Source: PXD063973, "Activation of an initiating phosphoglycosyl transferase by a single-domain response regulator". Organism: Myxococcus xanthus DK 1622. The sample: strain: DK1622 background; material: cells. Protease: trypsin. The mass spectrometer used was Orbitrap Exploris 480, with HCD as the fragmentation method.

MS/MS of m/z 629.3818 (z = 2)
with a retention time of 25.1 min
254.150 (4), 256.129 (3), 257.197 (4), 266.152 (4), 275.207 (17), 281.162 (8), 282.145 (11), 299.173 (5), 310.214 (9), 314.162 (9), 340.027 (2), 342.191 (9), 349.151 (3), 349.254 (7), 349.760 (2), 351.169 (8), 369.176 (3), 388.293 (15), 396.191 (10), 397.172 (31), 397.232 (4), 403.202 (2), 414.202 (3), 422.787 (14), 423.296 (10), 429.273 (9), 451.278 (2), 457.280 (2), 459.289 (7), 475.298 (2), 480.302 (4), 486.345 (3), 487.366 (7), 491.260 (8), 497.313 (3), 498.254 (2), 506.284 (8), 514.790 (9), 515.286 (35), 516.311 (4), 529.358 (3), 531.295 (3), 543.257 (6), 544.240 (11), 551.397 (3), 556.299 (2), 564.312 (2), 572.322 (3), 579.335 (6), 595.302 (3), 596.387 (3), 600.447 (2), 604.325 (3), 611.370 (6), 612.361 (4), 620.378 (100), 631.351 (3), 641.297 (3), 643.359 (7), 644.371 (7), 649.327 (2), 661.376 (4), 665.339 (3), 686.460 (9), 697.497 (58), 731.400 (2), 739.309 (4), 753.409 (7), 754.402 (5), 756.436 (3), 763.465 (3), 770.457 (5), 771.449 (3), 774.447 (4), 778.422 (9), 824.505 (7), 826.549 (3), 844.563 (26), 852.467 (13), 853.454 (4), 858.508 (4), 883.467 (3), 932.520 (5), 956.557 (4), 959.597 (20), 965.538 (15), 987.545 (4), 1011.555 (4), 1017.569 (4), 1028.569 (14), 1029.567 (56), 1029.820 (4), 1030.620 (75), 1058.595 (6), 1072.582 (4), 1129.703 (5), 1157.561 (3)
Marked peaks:
y2 275.207
y3 388.293
y4 487.366
y5 600.447
y6 697.497
y6(2+) 349.254
y7 844.563
y7(2+) 422.787
y8 959.597
y8(2+) 480.302
y9 1030.620
y10 1129.703
b3 299.173
b4 414.202
y2-H2O 257.197
b3-H2O 281.162
b3-NH3 282.145
b4-H2O 396.191
b4-NH3 397.172
b5-H2O 543.257
b5-NH3 544.240
b6-NH3 641.297
b8-H2O 852.467
b8-NH3 853.454
b9-H2O 965.538
precursor-H2O(2+) 620.378
int PLV 310.214
int PLVL 423.296
int FPLV 457.280
int PLVLK 551.397
Sequences that fit:
#1 QVADFPLVLKK - very strong, 99%
Elemental formula: C60H100N14O15 | Error: -0.2 ppm | Explained intensity: 56% | Bond coverage: 9 of 10 | Source protein: Kinetoplast-associated protein (MXAN_2297, Q1DA05) | Position in protein: 232-242 | Organism: Myxococcus xanthus | Observed mass: 1256.749 Da | Stretches of unproven order: none